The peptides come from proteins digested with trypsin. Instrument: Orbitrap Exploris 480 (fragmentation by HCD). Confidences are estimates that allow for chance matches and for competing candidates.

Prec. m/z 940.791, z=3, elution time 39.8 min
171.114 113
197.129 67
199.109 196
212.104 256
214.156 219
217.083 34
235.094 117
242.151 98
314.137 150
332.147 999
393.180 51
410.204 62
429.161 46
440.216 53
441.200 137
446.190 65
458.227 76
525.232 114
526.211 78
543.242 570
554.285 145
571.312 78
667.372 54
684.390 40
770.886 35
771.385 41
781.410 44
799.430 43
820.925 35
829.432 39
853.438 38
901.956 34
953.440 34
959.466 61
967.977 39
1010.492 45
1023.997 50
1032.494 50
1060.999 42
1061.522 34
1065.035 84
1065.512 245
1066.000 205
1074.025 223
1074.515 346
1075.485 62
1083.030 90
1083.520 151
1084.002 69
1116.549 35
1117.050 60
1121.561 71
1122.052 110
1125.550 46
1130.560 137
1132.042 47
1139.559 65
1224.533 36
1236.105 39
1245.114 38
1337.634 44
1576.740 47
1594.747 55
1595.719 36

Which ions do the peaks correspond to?
235.09 y2, 332.15 y3, 446.19 y4, 543.24 y5, 242.15 b2, 458.23 b4, 571.31 b5, 684.39 b6, 799.43 b7, 967.98 b17++, 1032.49 b18++, 1083.03 b19++, 1139.56 b20++, 1245.11 b22++, 217.08 y2-H2O, 314.14 y3-H2O, 429.16 y4-NH3, 525.23 y5-H2O, 526.21 y5-NH3, 1337.63 y24-H2O++, 440.22 b4-H2O, 441.20 b4-NH3, 554.29 b5-NH3, 667.37 b6-NH3, 781.41 b7-H2O, 853.44 b8-NH3, 770.89 b14-NH3++, 901.96 b16-NH3++, 959.47 b17-NH3++, 1024.00 b18-NH3++, 1074.03 b19-H2O++, 1074.52 b19-NH3++, 1130.56 b20-H2O++, 1236.11 b22-H2O++, 214.16 a2, 171.11 internal-PT-CO, 199.11 internal-PT, 212.10 internal-PN, 410.20 internal-PNPT, 771.39 b14-NH3++ isotope

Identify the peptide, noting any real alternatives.
- QITDLLDAAGMKYHVYDETIPNPTD 0.99

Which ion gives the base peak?
m/z 332.147 is y3: the last 3 residues (PTD), charge 1+.

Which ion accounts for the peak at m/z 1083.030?
The m/z 1083.030 peak is b19++, meaning the first 19 residues (QITDLLDAAGMKYHVYDET), charge 2+.